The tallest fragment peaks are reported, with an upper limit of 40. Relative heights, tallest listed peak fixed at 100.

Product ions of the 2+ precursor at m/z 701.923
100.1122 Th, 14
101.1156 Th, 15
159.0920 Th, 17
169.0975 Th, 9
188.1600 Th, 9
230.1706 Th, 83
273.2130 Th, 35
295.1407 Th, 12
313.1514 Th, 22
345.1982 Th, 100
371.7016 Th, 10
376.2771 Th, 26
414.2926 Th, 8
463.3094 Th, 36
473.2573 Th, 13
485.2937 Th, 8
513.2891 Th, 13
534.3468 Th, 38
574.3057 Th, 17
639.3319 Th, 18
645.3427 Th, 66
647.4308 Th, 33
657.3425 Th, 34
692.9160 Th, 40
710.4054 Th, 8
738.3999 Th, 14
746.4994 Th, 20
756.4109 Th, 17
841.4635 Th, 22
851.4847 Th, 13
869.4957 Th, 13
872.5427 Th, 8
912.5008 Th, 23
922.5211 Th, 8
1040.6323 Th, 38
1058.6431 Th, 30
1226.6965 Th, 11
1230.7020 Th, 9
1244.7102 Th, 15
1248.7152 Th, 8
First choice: unidentified
Precursor neutral mass: 1401.831 Da

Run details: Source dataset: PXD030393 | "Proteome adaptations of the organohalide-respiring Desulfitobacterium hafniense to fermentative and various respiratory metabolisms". The material is from Desulfitobacterium hafniense DCB-2. Conditions of this sample: strain: DCB-2; material: cells; extract: OFF-Gel peptide fraction; fraction: 02. The enzyme used for digestion was trypsin. Acquisition: HCD on Orbitrap Fusion Lumos.